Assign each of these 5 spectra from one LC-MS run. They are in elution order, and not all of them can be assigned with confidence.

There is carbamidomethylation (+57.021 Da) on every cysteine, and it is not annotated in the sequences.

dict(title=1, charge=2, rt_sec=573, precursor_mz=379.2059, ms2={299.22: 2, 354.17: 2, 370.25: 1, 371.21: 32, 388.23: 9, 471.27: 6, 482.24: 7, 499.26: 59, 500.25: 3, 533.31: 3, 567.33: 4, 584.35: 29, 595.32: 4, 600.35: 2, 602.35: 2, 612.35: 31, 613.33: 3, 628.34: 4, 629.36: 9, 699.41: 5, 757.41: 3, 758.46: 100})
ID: SHIMAAK
Probability: 0.40
Not ruled out: none
Neutral mass: 756.397 Da
Ion assignments:
y5 533.31

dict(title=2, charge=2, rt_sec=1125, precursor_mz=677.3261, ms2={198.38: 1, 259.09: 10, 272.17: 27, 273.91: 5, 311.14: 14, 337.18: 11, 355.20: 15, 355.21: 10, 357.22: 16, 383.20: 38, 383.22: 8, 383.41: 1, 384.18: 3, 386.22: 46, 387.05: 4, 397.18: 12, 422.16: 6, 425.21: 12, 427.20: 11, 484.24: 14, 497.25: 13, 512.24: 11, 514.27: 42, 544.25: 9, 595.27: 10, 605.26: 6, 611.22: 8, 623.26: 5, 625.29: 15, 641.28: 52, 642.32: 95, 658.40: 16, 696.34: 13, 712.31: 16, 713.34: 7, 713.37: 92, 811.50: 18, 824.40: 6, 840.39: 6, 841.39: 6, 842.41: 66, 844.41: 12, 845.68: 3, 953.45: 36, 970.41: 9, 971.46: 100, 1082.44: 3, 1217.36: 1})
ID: [Gln->pyro-Glu]-QSALEEAQQNPR
Probability: 0.99
Not ruled out: none
Chemical formula: C55H88N18O22
Precursor mass error: +4.1 ppm
Share of listed intensity explained: 77%
Backbone bonds with an ion: 7 of 11
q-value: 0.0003
Neutral mass: 1352.638 Da
Order not shown by the fragments: Q1-L4, P11-R12
Ion assignments:
int EE 259.09
y2 272.17
a4 355.20
b4 383.20
y3 386.22
a5 484.24
y4-NH3 497.25
b5 512.24
y4 514.27
b6-H2O 623.26
y5-NH3 625.29
b6 641.28
y5 642.32
y6-NH3 696.34
b7 712.31
y6 713.37
y7-H2O 824.40
b8 840.39
b8 isotope 841.39
y7 842.41
y8-H2O 953.45
y8 971.46

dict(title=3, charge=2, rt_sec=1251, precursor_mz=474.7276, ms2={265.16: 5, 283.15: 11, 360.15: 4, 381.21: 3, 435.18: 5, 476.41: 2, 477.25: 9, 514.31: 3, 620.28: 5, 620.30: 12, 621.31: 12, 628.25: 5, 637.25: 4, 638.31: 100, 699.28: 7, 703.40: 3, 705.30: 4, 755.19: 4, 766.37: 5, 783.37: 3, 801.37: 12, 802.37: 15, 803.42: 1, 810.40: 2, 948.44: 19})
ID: FYEQFSK
Probability: 0.55
Not ruled out: none
Neutral mass: 947.441 Da
Ion assignments:
a2 283.15
y3 381.21
y5-H2O 620.30
y5 638.31
y6-H2O 783.37
y6 801.37
parent 948.44

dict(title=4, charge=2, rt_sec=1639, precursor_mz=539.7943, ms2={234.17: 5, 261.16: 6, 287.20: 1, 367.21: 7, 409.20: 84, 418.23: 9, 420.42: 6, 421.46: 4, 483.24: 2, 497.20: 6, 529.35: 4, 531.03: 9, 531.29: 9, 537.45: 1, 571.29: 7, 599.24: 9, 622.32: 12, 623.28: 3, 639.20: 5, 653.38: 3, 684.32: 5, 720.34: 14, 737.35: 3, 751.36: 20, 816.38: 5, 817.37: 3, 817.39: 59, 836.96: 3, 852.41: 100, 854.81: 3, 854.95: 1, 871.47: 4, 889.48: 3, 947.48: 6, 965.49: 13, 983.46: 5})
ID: IITEGFEAAK
Probability: 0.90
Not ruled out: none
Chemical formula: C49H79N11O16
Precursor mass error: +3.2 ppm
Share of listed intensity explained: 36%
Backbone bonds with an ion: 5 of 9
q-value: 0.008
Neutral mass: 1077.574 Da
Order not shown by the fragments: G5-F6, E7-K10
Ion assignments:
y4 418.23
y9^2 483.24
y6 622.32
y7 751.36
y8 852.41
y9-H2O 947.48
y9 965.49

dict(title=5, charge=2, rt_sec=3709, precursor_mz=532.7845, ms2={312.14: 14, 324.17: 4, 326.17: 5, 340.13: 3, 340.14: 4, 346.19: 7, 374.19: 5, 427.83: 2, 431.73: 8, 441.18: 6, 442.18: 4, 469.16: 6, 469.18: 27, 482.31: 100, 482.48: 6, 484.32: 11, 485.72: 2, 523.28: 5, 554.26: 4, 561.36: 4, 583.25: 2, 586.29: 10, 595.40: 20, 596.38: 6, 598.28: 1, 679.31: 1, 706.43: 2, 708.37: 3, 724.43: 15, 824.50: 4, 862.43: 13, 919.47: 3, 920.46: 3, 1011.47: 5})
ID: no reliable match
Neutral mass: 1063.554 Da

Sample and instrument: Proteins were subjected to digestion with trypsin. The experiment used Q Exactive as its mass spectrometer.